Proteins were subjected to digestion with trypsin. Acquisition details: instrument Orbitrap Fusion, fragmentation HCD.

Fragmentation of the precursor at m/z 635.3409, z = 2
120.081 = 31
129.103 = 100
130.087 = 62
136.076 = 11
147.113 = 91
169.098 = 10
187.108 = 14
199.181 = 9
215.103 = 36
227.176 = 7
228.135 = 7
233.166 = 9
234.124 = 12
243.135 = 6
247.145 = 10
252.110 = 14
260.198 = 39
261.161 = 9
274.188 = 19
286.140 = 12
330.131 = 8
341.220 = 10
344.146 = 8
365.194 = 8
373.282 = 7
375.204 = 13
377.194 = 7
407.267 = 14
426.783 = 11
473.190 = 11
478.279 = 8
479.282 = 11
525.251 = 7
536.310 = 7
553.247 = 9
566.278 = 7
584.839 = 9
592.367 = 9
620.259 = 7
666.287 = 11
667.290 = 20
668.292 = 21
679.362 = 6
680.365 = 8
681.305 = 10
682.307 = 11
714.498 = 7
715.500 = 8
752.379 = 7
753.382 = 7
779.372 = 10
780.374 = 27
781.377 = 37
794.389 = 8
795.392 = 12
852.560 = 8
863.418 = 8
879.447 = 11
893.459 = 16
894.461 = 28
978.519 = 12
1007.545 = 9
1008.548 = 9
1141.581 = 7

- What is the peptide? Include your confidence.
  1) KYVDDIEFIK	99%

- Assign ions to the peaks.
  y1 = 147.113, y2 = 260.198, y3 = 407.267, y4 = 536.310, y7 = 879.447, y8 = 978.519, y9 = 1141.581, b7 = 863.418, y1-H2O = 129.103, y1-NH3 = 130.087, internal VDD = 330.131, internal DDI = 344.146, internal DDIE = 473.190, F immonium = 120.081, Y immonium = 136.076